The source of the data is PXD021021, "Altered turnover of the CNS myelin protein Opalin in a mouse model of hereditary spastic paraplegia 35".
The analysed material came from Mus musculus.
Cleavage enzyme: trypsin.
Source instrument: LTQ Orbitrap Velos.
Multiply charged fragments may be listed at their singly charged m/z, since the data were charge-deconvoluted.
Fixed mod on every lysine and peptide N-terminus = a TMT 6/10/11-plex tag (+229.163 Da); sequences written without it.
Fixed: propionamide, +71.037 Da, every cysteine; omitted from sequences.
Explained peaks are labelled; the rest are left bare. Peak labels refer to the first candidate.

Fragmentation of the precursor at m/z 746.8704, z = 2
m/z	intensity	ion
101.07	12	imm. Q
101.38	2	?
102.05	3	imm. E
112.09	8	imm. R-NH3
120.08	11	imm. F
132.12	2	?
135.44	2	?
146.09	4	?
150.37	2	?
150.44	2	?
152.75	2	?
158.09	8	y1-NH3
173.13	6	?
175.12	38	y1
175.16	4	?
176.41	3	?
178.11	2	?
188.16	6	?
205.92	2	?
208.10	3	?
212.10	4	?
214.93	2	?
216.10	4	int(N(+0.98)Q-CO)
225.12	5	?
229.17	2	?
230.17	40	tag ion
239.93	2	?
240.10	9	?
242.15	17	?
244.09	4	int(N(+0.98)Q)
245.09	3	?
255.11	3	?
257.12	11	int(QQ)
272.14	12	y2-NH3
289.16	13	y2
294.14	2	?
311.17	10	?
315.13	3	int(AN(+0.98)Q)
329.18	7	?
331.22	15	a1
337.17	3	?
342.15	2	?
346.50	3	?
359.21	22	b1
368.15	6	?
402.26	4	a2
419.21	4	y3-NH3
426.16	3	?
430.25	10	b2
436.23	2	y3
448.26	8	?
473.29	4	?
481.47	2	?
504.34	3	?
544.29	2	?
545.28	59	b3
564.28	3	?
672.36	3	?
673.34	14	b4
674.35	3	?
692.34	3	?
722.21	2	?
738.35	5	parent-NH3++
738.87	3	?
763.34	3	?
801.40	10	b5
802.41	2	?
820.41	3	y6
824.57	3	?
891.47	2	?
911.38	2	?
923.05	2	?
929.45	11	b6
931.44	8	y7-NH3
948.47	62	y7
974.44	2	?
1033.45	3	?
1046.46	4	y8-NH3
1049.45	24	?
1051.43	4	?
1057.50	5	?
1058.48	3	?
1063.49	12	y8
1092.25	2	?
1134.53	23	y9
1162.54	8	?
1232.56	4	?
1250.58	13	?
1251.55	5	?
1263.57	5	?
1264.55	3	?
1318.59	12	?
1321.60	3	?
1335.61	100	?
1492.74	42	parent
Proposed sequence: EAN(+0.98)QQQQFNR
Match probability: 99%
Close rivals: none in contention
Calculated mass: 1491.7269 Da; Precursor error: -0.4 ppm; Explained intensity: 57%; Backbone bonds with an ion: 9 of 9; Protein: Spectrin alpha chain, non-erythrocytic 1 (Sptan1, P16546); Location: 676-685; Observed mass: 1491.726 Da; Order not fixed by the main ion series: none